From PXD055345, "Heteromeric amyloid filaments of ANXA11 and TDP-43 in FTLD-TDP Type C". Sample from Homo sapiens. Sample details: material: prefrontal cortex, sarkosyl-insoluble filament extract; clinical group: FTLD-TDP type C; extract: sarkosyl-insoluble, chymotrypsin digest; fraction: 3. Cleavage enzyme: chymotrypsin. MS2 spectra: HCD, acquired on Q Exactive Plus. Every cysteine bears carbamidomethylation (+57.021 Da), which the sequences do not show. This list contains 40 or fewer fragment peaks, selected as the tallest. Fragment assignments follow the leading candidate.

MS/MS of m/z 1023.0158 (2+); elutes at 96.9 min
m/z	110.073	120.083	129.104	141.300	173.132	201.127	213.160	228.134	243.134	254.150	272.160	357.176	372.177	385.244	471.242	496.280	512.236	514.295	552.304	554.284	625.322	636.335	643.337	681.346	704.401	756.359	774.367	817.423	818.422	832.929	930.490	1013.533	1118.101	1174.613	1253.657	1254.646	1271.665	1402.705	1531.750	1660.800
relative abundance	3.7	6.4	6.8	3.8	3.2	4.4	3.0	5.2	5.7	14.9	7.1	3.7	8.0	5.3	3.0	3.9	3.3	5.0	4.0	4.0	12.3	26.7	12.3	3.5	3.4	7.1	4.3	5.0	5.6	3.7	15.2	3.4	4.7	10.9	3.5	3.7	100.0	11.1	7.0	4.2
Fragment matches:
  704.401 y6
  930.490 y8 +PE
  1174.613 y10 +PF
  1271.665 y11 +P
  636.335 y11++
  1402.705 y12 +M
  1531.750 y13 +E
  1660.800 y14 +E
  272.160 b3 +ATV
  385.244 b4 +L
  514.295 b5 +E
  643.337 b6 +E
  774.367 b7 +M
  1253.657 y11-H2O
  1254.646 y11-NH3
  254.150 b3-H2O
  496.280 b5-H2O
  625.322 b6-H2O
  756.359 b7-H2O
  213.160 internal-VL
  243.134 internal-LE
  372.177 internal-LEE
  471.242 internal-VLEE
  120.083 F immonium
Candidate sequences:
1. ATVLEEMPPFPERESSIL - 0.90
PTMs: none | Theoretical neutral mass: 2044.0187 Da | Mass error: -0.8 ppm | Cleavages seen: 8 of 17 | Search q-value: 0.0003